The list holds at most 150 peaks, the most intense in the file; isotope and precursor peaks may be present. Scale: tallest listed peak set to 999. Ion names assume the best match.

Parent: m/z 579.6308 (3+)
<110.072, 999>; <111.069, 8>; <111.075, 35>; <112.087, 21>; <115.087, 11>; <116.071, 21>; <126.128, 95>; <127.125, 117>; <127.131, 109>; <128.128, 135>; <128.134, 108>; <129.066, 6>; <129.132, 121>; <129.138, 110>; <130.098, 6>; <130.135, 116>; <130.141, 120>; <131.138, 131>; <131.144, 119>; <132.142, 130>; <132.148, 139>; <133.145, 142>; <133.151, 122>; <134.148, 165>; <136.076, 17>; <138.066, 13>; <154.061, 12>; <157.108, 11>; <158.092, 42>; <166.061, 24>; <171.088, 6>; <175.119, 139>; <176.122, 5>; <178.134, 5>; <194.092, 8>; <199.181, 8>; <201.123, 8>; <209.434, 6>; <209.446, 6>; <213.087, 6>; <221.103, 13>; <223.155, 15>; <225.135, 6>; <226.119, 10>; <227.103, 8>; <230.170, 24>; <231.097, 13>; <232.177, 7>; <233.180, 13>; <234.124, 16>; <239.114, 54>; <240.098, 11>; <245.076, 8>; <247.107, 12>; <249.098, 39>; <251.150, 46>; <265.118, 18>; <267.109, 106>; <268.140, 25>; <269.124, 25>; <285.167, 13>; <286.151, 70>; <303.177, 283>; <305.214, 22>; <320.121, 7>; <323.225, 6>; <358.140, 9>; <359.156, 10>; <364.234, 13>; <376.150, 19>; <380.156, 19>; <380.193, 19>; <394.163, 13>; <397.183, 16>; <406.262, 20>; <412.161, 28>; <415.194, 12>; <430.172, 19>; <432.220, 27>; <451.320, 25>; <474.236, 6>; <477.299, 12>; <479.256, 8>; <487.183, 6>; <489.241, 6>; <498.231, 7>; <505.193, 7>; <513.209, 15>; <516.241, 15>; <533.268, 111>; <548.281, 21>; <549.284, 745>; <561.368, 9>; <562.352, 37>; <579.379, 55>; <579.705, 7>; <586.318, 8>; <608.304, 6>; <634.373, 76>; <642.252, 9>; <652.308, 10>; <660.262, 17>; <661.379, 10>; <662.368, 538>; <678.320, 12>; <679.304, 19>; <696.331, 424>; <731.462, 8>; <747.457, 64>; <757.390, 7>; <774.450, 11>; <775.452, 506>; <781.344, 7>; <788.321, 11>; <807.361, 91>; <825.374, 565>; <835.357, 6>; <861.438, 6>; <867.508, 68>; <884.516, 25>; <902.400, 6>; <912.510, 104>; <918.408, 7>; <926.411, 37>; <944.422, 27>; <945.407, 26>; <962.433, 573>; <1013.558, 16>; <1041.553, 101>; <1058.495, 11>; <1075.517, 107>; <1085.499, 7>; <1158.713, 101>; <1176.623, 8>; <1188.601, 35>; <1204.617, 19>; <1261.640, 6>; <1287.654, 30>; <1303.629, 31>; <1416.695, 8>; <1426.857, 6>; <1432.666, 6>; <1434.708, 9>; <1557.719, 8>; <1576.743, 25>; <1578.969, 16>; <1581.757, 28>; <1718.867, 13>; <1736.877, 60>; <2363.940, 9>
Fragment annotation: 110.07: H immonium; 549.28: b_2; 962.43: y_7; 825.37: y_6; 662.37: b_3; 775.45: b_4; 696.33: y_5; 303.18: y_2; 134.15: reporter ion; 133.15: reporter ion; 175.12: y_1; 132.15: reporter ion; 128.13: reporter ion; 131.14: reporter ion; 132.14: reporter ion; 133.15: reporter ion; 129.13: reporter ion; 130.14: reporter ion; 131.14: reporter ion; 127.13: reporter ion; 130.14: reporter ion; 533.27: y_4; 129.14: reporter ion; 127.13: reporter ion; 128.13: reporter ion; 1075.52: y_8; 267.11: int HE; 912.51: b_5; 1041.55: b_6; 126.13: reporter ion; 807.36: y_6-H2O; 634.37: a_3; 286.15: y_2-NH3; 747.46: a_4; 1736.88: p; 239.11: int HE-CO; 251.15: int LH; 158.09: y_1-NH3; 249.10: int HE-H2O; 1188.60: y_9; 111.08: H immonium 13C; 1303.63: y_10; 1287.65: b_8-H2O; 412.16: int HEY-H2O; 944.42: y_7-H2O; 432.22: y_3; 945.41: y_7-NH3; 884.52: a_5; 305.21: tag ion; 112.09: R-NH3 immonium; 406.26: a_1; 679.30: y_5-NH3; 376.15: int EYT-H2O; 380.19: int LHE; 1204.62: b_7; 430.17: int HEY; 265.12: int YT; 136.08: Y immonium; 1013.56: a_6; 223.16: int LH-CO; 516.24: y_4-NH3; 394.16: int EYT; 285.17: y_2-H2O; 231.10: int TE; 364.23: int ILH; 247.11: int YT-H2O; 678.32: y_5-H2O; 415.19: y_3-NH3; 1058.50: y_8-NH3; 157.11: y_1-H2O; 359.16: int TEQ; 1434.71: b_9; 1176.62: a_7; 1416.70: b_9-H2O; 213.09: int TE-H2O; 176.12: y_1 13C
Potential peptides: {"(tmtpro)-EDILHEYTEQR": "99%"}
Modifications: a TMTpro tag on the N-terminus; Formula: C69[13C]7H118N18[15N]2O26; Precursor error: +0.2 ppm; Cleavages seen: 10 of 10; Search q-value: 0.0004; Taxon: Python bivittatus; Measured neutral mass: 1735.871 Da

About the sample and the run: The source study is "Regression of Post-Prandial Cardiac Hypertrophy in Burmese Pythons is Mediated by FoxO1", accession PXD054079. The sample was prepared from Python bivittatus. Conditions of this sample: material: heart ventricle tissue; mixed: pooled feeding timepoints (TMT multiplex). Enzymatic digestion was performed using trypsin. Instrument = Q Exactive HF-X. Charge deconvolution was applied to those fragments whose charge was readable.